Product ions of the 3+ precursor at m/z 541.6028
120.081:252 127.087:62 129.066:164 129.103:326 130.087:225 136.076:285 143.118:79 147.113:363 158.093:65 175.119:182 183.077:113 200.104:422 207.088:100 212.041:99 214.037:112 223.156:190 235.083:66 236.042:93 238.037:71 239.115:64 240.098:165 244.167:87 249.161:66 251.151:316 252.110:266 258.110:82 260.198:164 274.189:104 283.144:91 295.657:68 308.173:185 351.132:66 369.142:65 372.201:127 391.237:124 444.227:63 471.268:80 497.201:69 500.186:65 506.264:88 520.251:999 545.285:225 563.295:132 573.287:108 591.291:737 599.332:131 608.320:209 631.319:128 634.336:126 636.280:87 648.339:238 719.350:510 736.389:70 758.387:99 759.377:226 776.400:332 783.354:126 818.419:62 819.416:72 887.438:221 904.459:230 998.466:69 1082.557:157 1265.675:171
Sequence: HIGPDAQQQQEMLK (99%)
Formula: C68H111N21O23S; Error: -1.0 ppm; Intensity explained: 58%; Bonds covered: 10 of 13; Protein's organism: Enterobacter cloacae; Observed mass: 1621.787 Da
Ions assigned: {"y1": 147.113, "y2": 260.198, "y3": 391.237, "y5": 648.339, "y6": 776.400, "y7": 904.459, "b2": 251.151, "b3": 308.173, "b5": 520.251, "b6": 591.291, "b7": 719.350, "y1-H2O": 129.103, "y1-NH3": 130.087, "y5-NH3": 631.319, "y6-H2O": 758.387, "y6-NH3": 759.377, "y7-NH3": 887.438, "a2": 223.156, "a6": 563.295, "int(AQ)": 200.104, "int(QE-H2O)": 240.098, "int(QE)": 258.110}

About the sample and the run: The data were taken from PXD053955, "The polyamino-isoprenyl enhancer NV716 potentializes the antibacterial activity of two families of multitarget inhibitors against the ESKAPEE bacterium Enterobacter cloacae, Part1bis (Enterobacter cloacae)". Species: Enterobacter cloacae. Digestion protease: trypsin. Run on Q Exactive Plus. The software merged each recognised isotope cluster into one peak at charge 1.